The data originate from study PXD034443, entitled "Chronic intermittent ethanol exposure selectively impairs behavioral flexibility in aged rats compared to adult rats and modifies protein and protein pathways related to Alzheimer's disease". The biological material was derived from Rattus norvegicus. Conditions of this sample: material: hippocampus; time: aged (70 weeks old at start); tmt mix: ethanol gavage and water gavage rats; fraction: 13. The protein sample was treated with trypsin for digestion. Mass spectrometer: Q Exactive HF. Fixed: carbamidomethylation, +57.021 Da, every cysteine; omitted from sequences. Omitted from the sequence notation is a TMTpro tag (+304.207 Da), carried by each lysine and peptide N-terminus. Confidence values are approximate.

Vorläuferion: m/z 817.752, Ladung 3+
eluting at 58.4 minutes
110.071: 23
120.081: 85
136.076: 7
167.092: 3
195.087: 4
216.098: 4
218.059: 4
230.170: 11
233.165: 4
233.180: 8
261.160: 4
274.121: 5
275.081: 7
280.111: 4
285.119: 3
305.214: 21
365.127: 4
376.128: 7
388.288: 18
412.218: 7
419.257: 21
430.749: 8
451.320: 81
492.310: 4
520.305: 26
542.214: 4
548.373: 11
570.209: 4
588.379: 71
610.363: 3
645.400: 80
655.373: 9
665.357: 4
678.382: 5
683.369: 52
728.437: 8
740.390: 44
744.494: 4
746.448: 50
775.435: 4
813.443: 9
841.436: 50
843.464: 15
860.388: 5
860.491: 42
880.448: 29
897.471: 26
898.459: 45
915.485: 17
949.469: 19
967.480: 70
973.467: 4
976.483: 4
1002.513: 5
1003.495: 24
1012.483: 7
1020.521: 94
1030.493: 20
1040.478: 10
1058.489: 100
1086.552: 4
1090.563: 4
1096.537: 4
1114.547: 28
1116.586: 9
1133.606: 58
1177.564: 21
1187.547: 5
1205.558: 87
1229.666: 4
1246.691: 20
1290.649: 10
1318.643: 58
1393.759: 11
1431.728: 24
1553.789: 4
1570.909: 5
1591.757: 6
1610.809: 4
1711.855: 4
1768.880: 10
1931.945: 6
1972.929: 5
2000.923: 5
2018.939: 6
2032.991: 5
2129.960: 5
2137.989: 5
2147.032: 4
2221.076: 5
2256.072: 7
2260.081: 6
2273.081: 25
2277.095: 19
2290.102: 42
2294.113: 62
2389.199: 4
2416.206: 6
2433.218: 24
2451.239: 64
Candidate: NTYGTGCFLLCNTGHK
Certainty: near certain, 99%
Could also be: none
Mods: only the fixed ones
Formula: C94[13C]14H169N25[15N]4O31S2
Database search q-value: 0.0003
Protein's organism: Rattus norvegicus
Order not fixed by the main ion series: none
Peak annotations: immonium H = 110.071, immonium F = 120.081, immonium Y = 136.076, GH-CO internal = 167.092, GH internal = 195.087, NT internal = 216.098, GC internal = 218.059, FL-CO internal = 233.165, FL internal = 261.160, LC internal = 274.121, CN internal = 275.081, whole tag = 305.214, GCF internal = 365.127, CNT internal = 376.128, b_1 = 419.257, y_5²⁺ = 430.749, y_1 = 451.320, a_2 = 492.310, b_2 = 520.305, y_2 = 588.379, y_3 = 645.400, a_3 = 655.373, b_3-H2O = 665.357, b_3 = 683.369, y_4-H2O = 728.437, b_4 = 740.390, y_4 = 746.448, a_5 = 813.443, b_5 = 841.436, y_5-NH3 = 843.464, y_5 = 860.491, b_6-H2O = 880.448, b_6 = 898.459, y_6-H2O = 1002.513, y_6-NH3 = 1003.495, y_6 = 1020.521, a_7 = 1030.493, b_7-H2O = 1040.478, b_7 = 1058.489, y_7-NH3 = 1116.586, y_7 = 1133.606, a_8 = 1177.564, b_8-H2O = 1187.547, b_8 = 1205.558, y_8-NH3 = 1229.666, y_8 = 1246.691, a_9 = 1290.649, b_9 = 1318.643, y_9 = 1393.759, b_10 = 1431.728, y_10 = 1553.789, b_11 = 1591.757, y_11 = 1610.809, y_12 = 1711.855, y_13 = 1768.880, y_14 = 1931.945, a_15 = 1972.929, b_15 = 2000.923, y_15 = 2032.991, precursor = 2451.239